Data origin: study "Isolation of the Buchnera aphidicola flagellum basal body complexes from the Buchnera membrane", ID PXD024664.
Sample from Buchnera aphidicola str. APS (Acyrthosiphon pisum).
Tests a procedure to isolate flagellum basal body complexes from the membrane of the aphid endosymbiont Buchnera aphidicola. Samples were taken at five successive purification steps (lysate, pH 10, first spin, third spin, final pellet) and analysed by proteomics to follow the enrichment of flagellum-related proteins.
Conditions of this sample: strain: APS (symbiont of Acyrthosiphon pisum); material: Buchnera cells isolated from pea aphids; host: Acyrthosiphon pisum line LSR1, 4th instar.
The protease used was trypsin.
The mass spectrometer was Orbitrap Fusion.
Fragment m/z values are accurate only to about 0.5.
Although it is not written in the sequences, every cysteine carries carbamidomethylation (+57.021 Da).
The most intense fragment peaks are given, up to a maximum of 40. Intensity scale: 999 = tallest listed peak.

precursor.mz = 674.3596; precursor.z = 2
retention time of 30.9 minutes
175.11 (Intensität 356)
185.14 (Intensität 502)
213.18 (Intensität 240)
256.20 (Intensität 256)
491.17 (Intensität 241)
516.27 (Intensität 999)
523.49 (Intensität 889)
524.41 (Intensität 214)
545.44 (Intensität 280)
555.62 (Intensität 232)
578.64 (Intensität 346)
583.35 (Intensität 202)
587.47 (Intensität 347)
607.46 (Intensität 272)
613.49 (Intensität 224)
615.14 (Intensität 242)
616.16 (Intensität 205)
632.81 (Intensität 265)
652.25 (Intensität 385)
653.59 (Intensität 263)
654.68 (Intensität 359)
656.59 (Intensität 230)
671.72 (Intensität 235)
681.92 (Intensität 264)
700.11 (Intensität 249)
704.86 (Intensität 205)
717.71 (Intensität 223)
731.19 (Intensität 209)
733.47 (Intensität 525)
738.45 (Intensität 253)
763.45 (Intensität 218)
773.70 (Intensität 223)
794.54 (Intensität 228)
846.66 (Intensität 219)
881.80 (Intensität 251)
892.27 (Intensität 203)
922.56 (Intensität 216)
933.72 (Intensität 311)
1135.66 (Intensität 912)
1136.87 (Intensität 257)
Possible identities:
#1 LVSDSITSQLER, confident
Formula: C56H98N16O22 | Mass error: +0.4 ppm | Intensity explained: 26% | Bonds covered: 6 of 11 | Protein: Small ribosomal subunit protein uS3 (rpsC, P57585) | Position in protein: 115-126 | Precursor neutral mass: 1346.705 Da | Order not fixed by the main ion series: L1-V2, S3-D4, T7-S8, Q9-E11
Ion assignments:
175.11 (Intensität 356) y_1
185.14 (Intensität 502) a_2
213.18 (Intensität 240) b_2
256.20 (Intensität 256) unknown
491.17 (Intensität 241) unknown
516.27 (Intensität 999) unknown
523.49 (Intensität 889) unknown
524.41 (Intensität 214) unknown
545.44 (Intensität 280) y_4
555.62 (Intensität 232) unknown
578.64 (Intensität 346) unknown
583.35 (Intensität 202) unknown
587.47 (Intensität 347) unknown
607.46 (Intensität 272) unknown
613.49 (Intensität 224) unknown
615.14 (Intensität 242) unknown
616.16 (Intensität 205) unknown
632.81 (Intensität 265) unknown
652.25 (Intensität 385) unknown
653.59 (Intensität 263) unknown
654.68 (Intensität 359) unknown
656.59 (Intensität 230) unknown
671.72 (Intensität 235) unknown
681.92 (Intensität 264) unknown
700.11 (Intensität 249) unknown
704.86 (Intensität 205) unknown
717.71 (Intensität 223) unknown
731.19 (Intensität 209) unknown
733.47 (Intensität 525) y_6
738.45 (Intensität 253) unknown
763.45 (Intensität 218) unknown
773.70 (Intensität 223) unknown
794.54 (Intensität 228) unknown
846.66 (Intensität 219) y_7
881.80 (Intensität 251) unknown
892.27 (Intensität 203) unknown
922.56 (Intensität 216) unknown
933.72 (Intensität 311) y_8
1135.66 (Intensität 912) y_10
1136.87 (Intensität 257) unknown